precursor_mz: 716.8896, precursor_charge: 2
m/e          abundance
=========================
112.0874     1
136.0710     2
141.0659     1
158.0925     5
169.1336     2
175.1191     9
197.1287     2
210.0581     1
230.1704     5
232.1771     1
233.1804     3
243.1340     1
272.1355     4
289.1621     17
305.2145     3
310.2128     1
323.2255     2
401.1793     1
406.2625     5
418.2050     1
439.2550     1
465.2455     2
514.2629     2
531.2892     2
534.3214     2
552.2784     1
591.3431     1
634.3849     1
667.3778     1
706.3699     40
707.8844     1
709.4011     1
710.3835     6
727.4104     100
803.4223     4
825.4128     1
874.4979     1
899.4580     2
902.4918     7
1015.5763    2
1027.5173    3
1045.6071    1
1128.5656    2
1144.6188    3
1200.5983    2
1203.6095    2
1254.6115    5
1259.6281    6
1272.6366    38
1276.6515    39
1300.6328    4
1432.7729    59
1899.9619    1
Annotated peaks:
112.09: imm. R-NH3
158.09: y(1)-NH3
169.13: int. PV-CO
175.12: y(1)
197.13: int. PV
243.13: int. LE
272.14: y(2)-NH3
289.16: y(2)
305.21: tag ion
310.21: int. PVL
401.18: y(3)-NH3
406.26: b(1)
418.21: y(3)
439.26: int. PVLE
514.26: y(9)²⁺
531.29: y(4)
534.32: b(2)
591.34: b(3)
706.37: b(4)
707.88: precursor-H2O²⁺
709.40: y(6)-H2O
710.38: y(6)-NH3
727.41: y(6)
803.42: b(5)
825.41: y(7)-NH3
874.50: a(6)
899.46: y(8)
902.49: b(6)
1015.58: b(7)
1027.52: y(9)
1144.62: b(8)
1432.77: precursor
Best candidate: (tmtpro)-TQGDPVLENR
Probability correct: 99%
Modifications: a TMTpro tag on the N-terminus
Share of listed intensity explained: 71%
Cleavages seen: 9 of 9
Source protein: La-related protein 4 isoform X1 (LARP4, A0A9F2R4Z1)
Protein positions: 520-529
Organism: Python bivittatus

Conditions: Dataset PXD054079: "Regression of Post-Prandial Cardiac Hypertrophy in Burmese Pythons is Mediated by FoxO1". Sampled organism(s): Python bivittatus. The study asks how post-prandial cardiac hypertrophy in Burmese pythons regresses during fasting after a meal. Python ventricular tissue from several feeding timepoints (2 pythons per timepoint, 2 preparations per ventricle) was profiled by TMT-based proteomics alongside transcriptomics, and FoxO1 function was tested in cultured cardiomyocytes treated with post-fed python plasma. Protease: trypsin. The instrument used was Q Exactive HF-X. Fragment m/z values are singly charged equivalents where a charge could be assigned, and as recorded otherwise.